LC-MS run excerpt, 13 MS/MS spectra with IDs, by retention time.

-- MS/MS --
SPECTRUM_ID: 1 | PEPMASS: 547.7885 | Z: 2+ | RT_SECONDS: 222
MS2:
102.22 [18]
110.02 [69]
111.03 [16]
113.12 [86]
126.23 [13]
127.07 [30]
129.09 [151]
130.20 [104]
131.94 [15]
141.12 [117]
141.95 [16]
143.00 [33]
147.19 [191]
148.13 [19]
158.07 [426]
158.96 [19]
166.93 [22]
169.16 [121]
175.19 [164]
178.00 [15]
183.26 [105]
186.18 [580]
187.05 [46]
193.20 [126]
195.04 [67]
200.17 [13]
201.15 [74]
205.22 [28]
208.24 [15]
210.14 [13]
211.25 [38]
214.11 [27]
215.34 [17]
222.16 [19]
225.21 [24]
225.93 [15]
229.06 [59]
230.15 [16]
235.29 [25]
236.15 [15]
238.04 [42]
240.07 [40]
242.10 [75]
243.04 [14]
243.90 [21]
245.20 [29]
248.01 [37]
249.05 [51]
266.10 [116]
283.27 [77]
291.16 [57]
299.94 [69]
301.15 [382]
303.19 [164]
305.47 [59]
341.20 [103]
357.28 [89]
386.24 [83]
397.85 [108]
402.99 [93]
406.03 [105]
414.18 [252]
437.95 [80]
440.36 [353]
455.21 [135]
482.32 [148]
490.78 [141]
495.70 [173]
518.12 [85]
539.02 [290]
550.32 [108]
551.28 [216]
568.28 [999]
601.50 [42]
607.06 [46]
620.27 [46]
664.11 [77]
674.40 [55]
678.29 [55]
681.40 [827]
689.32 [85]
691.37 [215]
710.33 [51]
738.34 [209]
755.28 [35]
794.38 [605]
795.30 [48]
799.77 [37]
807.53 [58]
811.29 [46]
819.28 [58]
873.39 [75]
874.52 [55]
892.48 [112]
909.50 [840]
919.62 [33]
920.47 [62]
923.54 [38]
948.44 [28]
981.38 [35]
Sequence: NADLIQHQR
Reliability: 0.99
Error: -0.4 ppm; Bonds covered: 8 of 8; Neutral mass: 1093.562 Da
Peaks accounted for:
175.19 y(1)
303.19 y(2)
440.36 y(3)
568.28 y(4)
681.40 y(5)
341.20 y(5)^2
794.38 y(6)
397.85 y(6)^2
909.50 y(7)
455.21 y(7)^2
490.78 y(8)^2
186.18 b(2)
301.15 b(3)
414.18 b(4)
920.47 b(8)
550.32 y(4)-H2O
551.28 y(4)-NH3
169.16 b(2)-NH3
283.27 b(3)-H2O
158.07 a(2)
386.24 a(4)
892.48 y(7)-NH3 or a(8)
539.02 p-H2O^2
110.02 imm. H
795.30 y(6)+i

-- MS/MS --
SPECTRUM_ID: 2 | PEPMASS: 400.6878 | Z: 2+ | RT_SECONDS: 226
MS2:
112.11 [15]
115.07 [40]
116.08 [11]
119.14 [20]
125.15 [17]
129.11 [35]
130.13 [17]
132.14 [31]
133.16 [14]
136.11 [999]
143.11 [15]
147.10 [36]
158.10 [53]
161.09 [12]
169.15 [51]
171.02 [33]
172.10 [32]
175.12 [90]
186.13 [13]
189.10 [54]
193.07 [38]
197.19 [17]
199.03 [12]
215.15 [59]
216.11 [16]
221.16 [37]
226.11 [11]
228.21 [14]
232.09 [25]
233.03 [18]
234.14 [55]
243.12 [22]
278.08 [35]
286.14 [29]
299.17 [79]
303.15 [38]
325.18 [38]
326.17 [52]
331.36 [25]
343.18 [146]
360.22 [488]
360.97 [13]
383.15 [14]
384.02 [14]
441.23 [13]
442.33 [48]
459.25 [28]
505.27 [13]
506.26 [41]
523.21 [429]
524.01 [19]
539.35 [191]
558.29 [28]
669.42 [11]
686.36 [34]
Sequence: GGYYGAGR
Reliability: 0.99
Error: -0.3 ppm; Bonds covered: 6 of 7; Neutral mass: 799.361 Da
Peaks accounted for:
175.12 y(1)
232.09 y(2)
303.15 y(3)
360.22 y(4)
523.21 y(5)
686.36 y(6)
115.07 b(2)
278.08 b(3)
158.10 y(1)-NH3
215.15 y(2)-NH3
286.14 y(3)-NH3
343.18 y(4)-NH3
506.26 y(5)-NH3
136.11 imm. Y

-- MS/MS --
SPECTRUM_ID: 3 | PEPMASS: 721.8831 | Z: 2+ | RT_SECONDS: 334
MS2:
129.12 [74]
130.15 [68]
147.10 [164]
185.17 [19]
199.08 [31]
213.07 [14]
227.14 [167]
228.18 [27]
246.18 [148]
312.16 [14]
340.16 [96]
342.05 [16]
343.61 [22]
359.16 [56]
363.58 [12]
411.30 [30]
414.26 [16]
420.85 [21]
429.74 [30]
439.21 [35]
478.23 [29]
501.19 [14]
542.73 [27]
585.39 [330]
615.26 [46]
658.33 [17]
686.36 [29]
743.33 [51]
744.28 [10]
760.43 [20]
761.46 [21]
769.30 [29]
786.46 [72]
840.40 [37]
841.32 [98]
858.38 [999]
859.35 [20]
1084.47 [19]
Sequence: RGSLSNAGDPEIVK
Reliability: 0.99
Error: -0.6 ppm; Bonds covered: 9 of 13; Neutral mass: 1441.752 Da
Peaks accounted for:
147.10 y(1)
246.18 y(2)
359.16 y(3)
585.39 y(5)
414.26 b(4)
615.26 b(6)
686.36 b(7)
743.33 b(8)
858.38 b(9)
429.74 b(9)^2
478.23 b(10)^2
1084.47 b(11)
542.73 b(11)^2
840.40 b(9)-H2O
841.32 b(9)-NH3
744.28 b(8)+i
859.35 b(9)+i

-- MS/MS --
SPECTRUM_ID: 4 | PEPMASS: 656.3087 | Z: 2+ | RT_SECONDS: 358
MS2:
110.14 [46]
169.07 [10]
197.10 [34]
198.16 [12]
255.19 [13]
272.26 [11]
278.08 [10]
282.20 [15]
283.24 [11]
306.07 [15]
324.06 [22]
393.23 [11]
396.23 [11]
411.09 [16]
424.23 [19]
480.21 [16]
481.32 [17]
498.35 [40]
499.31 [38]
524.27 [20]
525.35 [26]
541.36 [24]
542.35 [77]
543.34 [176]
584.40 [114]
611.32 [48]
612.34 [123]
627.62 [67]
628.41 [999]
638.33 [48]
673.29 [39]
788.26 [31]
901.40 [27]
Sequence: EGHSLDGAC(+57.02)IPR
Reliability: 0.90
Error: -0.7 ppm; Bonds covered: 4 of 11; Neutral mass: 1310.603 Da
Peaks accounted for:
673.29 y(6)
788.26 y(7)
901.40 y(8)
324.06 b(3)
411.09 b(4)
524.27 b(5)
306.07 b(3)-H2O
611.32 a(6)
110.14 imm. H

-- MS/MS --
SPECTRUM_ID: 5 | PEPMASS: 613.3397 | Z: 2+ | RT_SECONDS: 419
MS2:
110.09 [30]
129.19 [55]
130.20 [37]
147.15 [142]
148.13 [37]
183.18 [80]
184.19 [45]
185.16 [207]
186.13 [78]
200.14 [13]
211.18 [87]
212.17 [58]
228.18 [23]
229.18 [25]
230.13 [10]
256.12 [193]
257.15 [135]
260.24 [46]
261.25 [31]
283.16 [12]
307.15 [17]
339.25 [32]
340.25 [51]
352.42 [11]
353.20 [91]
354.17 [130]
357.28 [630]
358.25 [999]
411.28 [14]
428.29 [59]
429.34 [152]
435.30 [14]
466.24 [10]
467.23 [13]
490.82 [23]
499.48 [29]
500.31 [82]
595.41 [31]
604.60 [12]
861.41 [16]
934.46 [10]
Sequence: NLHTIVLGAC(+57.02)K
Reliability: 0.90
Error: -0.0 ppm; Bonds covered: 3 of 10; Neutral mass: 1224.665 Da
Peaks accounted for:
147.15 y(1)
307.15 y(2)
228.18 b(2)
129.19 y(1)-H2O
490.82 y(9)-H2O^2
211.18 b(2)-NH3
200.14 a(2)
110.09 imm. H

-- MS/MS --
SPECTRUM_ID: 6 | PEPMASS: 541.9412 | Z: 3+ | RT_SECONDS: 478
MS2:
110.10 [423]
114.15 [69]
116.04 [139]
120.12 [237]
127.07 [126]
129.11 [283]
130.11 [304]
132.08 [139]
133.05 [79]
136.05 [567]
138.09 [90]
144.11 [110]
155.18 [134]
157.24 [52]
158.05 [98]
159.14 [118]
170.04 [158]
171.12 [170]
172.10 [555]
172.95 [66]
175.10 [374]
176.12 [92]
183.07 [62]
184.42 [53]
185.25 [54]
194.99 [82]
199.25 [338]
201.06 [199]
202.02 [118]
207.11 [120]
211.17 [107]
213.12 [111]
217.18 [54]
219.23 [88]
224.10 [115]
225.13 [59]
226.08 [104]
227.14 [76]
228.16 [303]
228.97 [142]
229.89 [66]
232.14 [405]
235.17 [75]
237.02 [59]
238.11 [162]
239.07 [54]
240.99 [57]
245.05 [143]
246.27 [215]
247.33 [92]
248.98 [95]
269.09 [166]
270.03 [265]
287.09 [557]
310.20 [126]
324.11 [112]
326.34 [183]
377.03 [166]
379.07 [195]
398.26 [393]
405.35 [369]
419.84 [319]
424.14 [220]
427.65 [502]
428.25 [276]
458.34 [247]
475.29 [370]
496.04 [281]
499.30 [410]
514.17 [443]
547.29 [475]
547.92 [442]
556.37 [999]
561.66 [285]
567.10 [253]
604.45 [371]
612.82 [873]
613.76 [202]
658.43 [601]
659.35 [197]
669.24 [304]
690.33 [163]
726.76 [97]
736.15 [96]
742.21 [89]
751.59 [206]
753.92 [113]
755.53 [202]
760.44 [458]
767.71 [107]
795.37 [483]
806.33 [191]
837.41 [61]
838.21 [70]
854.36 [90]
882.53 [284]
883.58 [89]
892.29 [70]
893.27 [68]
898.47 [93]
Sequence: NGDILNDSHAEVIAR
Reliability: 0.99
Error: +0.3 ppm; Bonds covered: 12 of 14; Neutral mass: 1622.802 Da
Peaks accounted for:
175.10 y(1)
246.27 y(2)
458.34 y(4)
658.43 y(6)
795.37 y(7)
398.26 y(7)^2
882.53 y(8)
499.30 y(9)^2
556.37 y(10)^2
612.82 y(11)^2
669.24 y(12)^2
755.53 y(14)^2
172.10 b(2)
287.09 b(3)
690.33 b(13)^2
158.05 y(1)-NH3
228.16 y(2)-H2O
269.09 b(3)-H2O
270.03 b(3)-NH3
144.11 a(2)
110.10 imm. H
659.35 y(6)+i
883.58 y(8)+i

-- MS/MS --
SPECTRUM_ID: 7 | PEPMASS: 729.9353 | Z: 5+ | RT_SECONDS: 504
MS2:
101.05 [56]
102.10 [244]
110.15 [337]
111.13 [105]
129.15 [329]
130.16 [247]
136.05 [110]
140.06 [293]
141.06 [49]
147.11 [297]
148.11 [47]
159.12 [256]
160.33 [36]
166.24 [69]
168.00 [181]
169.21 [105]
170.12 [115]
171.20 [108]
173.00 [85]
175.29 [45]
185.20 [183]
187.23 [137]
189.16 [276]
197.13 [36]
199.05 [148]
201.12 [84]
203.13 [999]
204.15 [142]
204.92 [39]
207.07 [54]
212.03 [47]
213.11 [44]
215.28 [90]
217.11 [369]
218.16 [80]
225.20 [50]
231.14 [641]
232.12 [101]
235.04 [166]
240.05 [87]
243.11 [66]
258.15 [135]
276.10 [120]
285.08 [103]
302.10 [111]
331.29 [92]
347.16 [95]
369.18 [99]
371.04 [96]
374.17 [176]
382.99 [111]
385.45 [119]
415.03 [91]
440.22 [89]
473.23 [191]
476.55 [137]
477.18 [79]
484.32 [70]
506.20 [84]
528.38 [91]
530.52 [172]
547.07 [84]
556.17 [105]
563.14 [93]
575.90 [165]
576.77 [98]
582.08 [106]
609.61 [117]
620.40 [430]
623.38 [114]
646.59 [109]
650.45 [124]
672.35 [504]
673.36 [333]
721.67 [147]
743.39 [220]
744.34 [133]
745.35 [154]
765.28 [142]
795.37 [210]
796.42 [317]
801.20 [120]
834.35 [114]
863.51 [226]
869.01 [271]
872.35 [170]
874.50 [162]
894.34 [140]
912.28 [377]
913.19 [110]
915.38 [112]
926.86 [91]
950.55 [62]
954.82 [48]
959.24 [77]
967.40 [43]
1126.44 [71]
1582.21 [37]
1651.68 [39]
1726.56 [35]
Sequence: TESEESSKDWQSSVDQPHSYVTEHEAPVSLEK
Reliability: 0.90
Error: +0.3 ppm; Bonds covered: 9 of 31; Neutral mass: 3644.640 Da
Peaks accounted for:
147.11 y(1)
276.10 y(2)
672.35 y(6)
743.39 y(7)
872.35 y(8)
620.40 y(11)^2
863.51 y(15)^2
1126.44 y(20)^2
231.14 b(2)
129.15 y(1)-H2O
258.15 y(2)-H2O
203.13 a(2)
912.28 b(16)^2 or y(16)^2
110.15 imm. H
136.05 imm. Y
159.12 imm. W
744.34 y(7)+i

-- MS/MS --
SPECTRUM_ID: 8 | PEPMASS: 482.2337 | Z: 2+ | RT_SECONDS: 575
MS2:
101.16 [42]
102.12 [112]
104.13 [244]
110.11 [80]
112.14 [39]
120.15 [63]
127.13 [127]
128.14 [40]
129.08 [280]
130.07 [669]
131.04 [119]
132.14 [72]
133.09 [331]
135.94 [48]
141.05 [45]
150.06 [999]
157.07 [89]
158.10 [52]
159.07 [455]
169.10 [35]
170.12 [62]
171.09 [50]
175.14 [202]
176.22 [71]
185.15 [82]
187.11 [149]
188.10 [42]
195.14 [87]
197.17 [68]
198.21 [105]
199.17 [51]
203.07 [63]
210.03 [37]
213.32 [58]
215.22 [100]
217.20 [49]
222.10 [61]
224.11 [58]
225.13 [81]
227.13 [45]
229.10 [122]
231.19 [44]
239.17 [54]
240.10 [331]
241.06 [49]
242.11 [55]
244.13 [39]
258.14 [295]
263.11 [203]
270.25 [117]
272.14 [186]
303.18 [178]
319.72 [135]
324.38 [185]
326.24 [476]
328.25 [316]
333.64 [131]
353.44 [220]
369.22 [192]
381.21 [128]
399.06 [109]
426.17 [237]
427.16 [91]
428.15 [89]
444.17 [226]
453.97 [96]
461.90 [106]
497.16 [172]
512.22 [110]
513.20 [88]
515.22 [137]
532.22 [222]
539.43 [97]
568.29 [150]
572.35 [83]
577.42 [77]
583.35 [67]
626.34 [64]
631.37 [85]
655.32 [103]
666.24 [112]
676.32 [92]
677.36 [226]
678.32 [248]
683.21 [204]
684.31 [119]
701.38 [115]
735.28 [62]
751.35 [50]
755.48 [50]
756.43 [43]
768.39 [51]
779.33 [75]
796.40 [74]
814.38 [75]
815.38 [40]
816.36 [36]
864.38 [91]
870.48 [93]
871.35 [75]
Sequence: EKEQWLM
Reliability: 0.98
Error: -0.3 ppm; Bonds covered: 5 of 6; Neutral mass: 962.453 Da
Peaks accounted for:
150.06 y(1)
263.11 y(2)
577.42 y(4)
258.14 b(2)
515.22 b(4)
701.38 b(5)
814.38 b(6)
240.10 b(2)-H2O
369.22 b(3)-H2O
497.16 b(4)-H2O
796.40 b(6)-H2O
102.12 a(1)
104.13 imm. M
159.07 imm. W
815.38 b(6)+i

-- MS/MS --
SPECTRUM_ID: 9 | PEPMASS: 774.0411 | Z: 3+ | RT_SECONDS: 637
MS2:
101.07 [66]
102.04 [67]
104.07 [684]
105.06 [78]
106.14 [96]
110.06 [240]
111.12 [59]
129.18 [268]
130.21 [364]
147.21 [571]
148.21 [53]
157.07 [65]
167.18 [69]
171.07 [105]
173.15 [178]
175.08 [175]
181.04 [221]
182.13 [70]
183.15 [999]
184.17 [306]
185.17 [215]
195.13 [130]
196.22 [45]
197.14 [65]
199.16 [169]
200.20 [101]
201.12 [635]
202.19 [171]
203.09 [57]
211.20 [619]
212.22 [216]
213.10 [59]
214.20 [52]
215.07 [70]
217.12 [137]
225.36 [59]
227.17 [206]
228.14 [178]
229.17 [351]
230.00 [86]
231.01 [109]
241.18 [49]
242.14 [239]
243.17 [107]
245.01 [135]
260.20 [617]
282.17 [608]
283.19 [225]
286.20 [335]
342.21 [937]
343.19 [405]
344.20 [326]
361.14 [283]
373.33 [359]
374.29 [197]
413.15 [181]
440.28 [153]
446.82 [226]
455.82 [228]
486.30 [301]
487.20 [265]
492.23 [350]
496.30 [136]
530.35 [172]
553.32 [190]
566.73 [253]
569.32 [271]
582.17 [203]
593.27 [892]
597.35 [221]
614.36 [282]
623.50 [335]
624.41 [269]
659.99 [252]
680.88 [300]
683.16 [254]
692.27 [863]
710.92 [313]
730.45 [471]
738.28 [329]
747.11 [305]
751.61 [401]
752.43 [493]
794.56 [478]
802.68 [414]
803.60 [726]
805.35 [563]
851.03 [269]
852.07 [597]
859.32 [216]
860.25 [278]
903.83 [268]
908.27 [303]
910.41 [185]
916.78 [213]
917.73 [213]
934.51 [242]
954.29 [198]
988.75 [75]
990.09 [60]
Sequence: REPGENGTSLTDEELVTMSVR
Reliability: 0.99
Error: +0.1 ppm; Bonds covered: 11 of 20; Neutral mass: 2319.101 Da
Peaks accounted for:
175.08 y(1)
361.14 y(3)
181.04 y(3)^2
492.23 y(4)
593.27 y(5)
692.27 y(6)
805.35 y(7)
934.51 y(8)
286.20 b(2)
440.28 b(4)
569.32 b(5)
683.16 b(6)
342.21 b(6)^2
157.07 y(1)-H2O
910.41 b(9)-H2O
129.18 a(1)
104.07 imm. M

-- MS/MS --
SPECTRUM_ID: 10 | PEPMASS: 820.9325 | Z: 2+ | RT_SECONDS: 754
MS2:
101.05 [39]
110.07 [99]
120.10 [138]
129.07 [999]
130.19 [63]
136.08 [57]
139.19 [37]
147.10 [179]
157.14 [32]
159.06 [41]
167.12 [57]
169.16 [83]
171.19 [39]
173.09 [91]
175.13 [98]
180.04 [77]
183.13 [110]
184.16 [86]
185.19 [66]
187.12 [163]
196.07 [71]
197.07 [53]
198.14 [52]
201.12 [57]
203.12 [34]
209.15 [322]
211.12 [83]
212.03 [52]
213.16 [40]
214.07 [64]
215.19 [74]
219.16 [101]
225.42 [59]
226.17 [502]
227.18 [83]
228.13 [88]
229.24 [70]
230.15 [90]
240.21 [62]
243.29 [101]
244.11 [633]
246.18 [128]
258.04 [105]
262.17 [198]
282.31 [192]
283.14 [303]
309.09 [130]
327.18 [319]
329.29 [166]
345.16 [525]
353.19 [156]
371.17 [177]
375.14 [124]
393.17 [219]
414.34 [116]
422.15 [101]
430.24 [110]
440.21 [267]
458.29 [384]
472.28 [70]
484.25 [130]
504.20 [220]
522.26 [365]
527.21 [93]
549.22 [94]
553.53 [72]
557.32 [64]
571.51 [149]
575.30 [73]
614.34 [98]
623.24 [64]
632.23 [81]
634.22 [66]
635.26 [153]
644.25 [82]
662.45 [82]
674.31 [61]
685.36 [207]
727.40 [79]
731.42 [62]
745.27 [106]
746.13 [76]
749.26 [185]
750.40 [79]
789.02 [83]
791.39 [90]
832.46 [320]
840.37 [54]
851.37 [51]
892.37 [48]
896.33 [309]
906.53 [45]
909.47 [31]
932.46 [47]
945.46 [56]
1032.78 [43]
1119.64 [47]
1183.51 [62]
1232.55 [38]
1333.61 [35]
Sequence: DKTLSSIFNIEM(+15.99)VK
Reliability: 0.99
Error: +0.8 ppm; Bonds covered: 11 of 13; Neutral mass: 1639.850 Da
Peaks accounted for:
147.10 y(1)
246.18 y(2)
393.17 y(3)
522.26 y(4)
635.26 y(5)
749.26 y(6)
896.33 y(7)
1183.51 y(10)
244.11 b(2)
345.16 b(3)
458.29 b(4)
632.23 b(6)
745.27 b(7)
892.37 b(8)
1119.64 b(10)
129.07 y(1)-H2O
228.13 y(2)-H2O
375.14 y(3)-H2O
504.20 y(4)-H2O
731.42 y(6)-H2O
226.17 b(2)-H2O
327.18 b(3)-H2O
440.21 b(4)-H2O
527.21 b(5)-H2O
614.34 b(6)-H2O
727.40 b(7)-H2O
430.24 a(4)
120.10 imm. F
750.40 y(6)+i

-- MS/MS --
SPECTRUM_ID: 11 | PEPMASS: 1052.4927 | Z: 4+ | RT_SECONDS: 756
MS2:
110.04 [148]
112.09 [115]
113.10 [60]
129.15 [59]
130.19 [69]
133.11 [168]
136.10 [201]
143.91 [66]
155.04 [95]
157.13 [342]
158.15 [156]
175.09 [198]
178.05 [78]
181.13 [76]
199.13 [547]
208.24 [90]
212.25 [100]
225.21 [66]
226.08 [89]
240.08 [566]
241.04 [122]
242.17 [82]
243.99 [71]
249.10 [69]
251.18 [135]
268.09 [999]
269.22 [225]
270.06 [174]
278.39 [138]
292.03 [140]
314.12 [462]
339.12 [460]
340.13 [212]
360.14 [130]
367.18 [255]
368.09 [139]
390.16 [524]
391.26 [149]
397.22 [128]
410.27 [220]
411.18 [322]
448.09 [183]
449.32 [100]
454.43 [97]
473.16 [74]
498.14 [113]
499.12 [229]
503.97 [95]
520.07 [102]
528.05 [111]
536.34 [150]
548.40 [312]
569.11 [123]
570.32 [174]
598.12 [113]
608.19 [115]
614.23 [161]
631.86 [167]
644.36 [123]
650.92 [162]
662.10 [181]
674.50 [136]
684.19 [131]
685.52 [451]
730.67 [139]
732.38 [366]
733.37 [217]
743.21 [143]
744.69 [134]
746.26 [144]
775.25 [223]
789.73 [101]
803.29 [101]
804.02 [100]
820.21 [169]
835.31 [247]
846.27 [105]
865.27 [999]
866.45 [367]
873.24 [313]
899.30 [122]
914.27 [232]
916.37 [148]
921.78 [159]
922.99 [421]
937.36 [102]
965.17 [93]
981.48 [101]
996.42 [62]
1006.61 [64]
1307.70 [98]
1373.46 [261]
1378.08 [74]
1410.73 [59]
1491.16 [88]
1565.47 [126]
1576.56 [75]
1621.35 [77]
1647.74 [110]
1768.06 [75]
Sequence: ILSAC(+57.02)EKNPTDAYQLNYDMHNPFDIC(+57.02)AASYRPIYR
Reliability: 0.90
Error: +0.5 ppm; Bonds covered: 11 of 34; Neutral mass: 4205.942 Da
Peaks accounted for:
175.09 y(1)
548.40 y(4)
685.52 y(11)^2
865.27 y(14)^2
835.31 y(20)^3
873.24 y(21)^3
314.12 b(3)
674.50 b(6)
916.37 b(8)
650.92 b(12)^2
732.38 b(13)^2
157.13 y(1)-H2O
367.18 b(4)-H2O
996.42 b(9)-NH3
1410.73 b(24)-H2O^2
199.13 a(2)
110.04 imm. H
136.10 imm. Y

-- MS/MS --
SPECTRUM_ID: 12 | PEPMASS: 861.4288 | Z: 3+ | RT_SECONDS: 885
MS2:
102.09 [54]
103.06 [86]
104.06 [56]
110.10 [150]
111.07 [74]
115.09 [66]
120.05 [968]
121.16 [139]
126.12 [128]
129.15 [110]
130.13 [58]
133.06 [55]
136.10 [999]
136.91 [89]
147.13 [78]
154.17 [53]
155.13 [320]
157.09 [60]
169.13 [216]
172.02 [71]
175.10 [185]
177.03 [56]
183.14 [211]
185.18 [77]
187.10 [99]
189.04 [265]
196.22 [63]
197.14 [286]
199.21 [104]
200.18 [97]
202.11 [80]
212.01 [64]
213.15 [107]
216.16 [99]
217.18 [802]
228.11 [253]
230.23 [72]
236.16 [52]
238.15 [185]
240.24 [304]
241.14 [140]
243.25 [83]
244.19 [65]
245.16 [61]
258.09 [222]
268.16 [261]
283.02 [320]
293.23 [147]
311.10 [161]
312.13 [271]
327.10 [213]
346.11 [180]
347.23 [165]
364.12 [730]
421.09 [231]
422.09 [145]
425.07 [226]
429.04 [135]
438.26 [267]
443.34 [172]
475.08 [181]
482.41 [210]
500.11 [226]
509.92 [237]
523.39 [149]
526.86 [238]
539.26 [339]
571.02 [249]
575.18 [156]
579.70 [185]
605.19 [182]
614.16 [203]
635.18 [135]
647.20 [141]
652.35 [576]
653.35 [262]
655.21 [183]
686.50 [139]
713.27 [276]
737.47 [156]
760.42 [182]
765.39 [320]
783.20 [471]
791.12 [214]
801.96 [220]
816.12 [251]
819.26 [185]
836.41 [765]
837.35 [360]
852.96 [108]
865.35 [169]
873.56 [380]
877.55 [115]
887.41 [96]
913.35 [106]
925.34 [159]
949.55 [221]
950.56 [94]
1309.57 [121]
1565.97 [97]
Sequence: SEFYYEQAPSASLC(+57.02)IAILNLHR
Reliability: 0.99
Error: +0.4 ppm; Bonds covered: 14 of 21; Neutral mass: 2581.265 Da
Peaks accounted for:
175.10 y(1)
312.13 y(2)
213.15 y(3)^2
539.26 y(4)
652.35 y(5)
765.39 y(6)
836.41 y(7)
949.55 y(8)
1309.57 y(11)
655.21 y(11)^2
783.20 y(14)^2
217.18 b(2)
364.12 b(3)
819.26 b(6)
737.47 b(13)^2
346.11 b(3)-H2O
189.04 a(2)
873.56 b(15)^2 or y(16)-H2O^2
110.10 imm. H
120.05 imm. F
136.10 imm. Y
653.35 y(5)+i
837.35 y(7)+i
950.56 y(8)+i

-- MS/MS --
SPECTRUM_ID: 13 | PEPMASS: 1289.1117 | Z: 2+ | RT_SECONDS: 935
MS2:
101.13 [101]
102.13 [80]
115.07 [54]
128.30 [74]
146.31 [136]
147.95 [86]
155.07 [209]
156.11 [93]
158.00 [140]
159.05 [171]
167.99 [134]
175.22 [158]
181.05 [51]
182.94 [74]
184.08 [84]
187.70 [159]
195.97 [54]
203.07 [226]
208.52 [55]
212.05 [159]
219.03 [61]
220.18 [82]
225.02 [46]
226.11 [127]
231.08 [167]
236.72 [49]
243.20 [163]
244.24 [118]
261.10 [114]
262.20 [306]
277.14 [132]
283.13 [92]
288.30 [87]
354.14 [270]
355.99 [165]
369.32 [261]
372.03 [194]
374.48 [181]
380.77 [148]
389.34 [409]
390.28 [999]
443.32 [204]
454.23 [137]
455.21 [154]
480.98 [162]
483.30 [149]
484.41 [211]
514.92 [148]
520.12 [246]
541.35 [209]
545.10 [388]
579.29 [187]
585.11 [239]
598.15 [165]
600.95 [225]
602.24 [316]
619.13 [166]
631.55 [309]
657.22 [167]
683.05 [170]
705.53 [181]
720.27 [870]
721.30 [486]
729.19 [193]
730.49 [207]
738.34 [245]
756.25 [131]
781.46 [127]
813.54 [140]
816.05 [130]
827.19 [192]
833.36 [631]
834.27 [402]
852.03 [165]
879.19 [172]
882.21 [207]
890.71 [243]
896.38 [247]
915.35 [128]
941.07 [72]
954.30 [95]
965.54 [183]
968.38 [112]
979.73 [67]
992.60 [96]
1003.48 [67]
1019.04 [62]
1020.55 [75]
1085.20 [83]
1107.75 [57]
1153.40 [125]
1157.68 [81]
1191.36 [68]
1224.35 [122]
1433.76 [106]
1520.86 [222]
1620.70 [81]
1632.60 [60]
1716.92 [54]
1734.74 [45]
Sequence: VMEQNQNNWLLTSWISNEGASR
Reliability: 0.90
Error: +0.4 ppm; Bonds covered: 9 of 21; Neutral mass: 2576.209 Da
Peaks accounted for:
175.22 y(1)
262.20 y(2)
390.28 y(4)
720.27 y(7)
833.36 y(8)
1433.76 y(13)
231.08 b(2)
602.24 b(5)
730.49 b(6)
979.73 y(17)-H2O^2
585.11 b(5)-NH3
827.19 b(7)-NH3
203.07 a(2)
159.05 imm. W
721.30 y(7)+i
834.27 y(8)+i

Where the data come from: Spectral libraries for DIA and PRM assays of viral proteins were also generated. The protease here was trypsin. The mass spectrometer used for acquisition was Orbitrap Fusion Lumos. Low-resolution MS/MS; allow 0.5 m/z on fragment masses.